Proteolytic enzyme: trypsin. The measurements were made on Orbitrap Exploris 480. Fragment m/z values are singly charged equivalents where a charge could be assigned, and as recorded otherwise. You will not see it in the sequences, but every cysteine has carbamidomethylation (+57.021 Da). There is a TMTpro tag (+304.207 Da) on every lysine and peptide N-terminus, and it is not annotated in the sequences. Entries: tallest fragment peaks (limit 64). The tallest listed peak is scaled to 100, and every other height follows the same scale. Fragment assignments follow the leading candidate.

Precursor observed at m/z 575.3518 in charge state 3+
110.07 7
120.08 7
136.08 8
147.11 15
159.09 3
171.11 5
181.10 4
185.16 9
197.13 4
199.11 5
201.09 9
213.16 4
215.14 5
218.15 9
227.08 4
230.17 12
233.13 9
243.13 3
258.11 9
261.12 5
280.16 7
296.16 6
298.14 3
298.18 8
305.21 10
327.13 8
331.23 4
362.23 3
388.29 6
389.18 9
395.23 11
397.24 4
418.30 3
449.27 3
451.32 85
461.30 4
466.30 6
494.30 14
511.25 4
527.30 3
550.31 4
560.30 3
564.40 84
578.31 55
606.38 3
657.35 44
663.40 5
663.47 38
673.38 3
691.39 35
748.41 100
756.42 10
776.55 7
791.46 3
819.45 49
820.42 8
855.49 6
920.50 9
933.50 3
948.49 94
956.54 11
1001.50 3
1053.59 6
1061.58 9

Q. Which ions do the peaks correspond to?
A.
451.32,y1 +K
564.40,y2 +L
663.47,y3 +V
776.55,y4 +I
362.23,b1 +G
449.27,b2 +S
578.31,b3 +E
691.39,b4 +I
748.41,b5 +G
819.45,b6 +A
948.49,b7 +E
1061.58,b8 +I
560.30,b3-H2O
673.38,b4-H2O
550.31,a3
663.40,a4
791.46,a6
920.50,a7
171.11,internal-IG
185.16,internal-IV-CO
201.09,internal-AE
213.16,internal-IV
215.14,internal-EI-CO
243.13,internal-EI
258.11,internal-GAE
305.21,cleaved tag

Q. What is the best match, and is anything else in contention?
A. GSEIGAEIVLK [near certain]

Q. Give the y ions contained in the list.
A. y1, y2, y3 and y4.

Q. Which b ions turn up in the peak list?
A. b1, b2, b3, b4, b5, b6, b7 and b8.

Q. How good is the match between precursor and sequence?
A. Computed m/z 575.3532, giving -2.4 ppm error.

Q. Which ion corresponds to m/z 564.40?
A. That's y2 at m/z 564.40, in other words the last 2 residues (LK), charge 1+.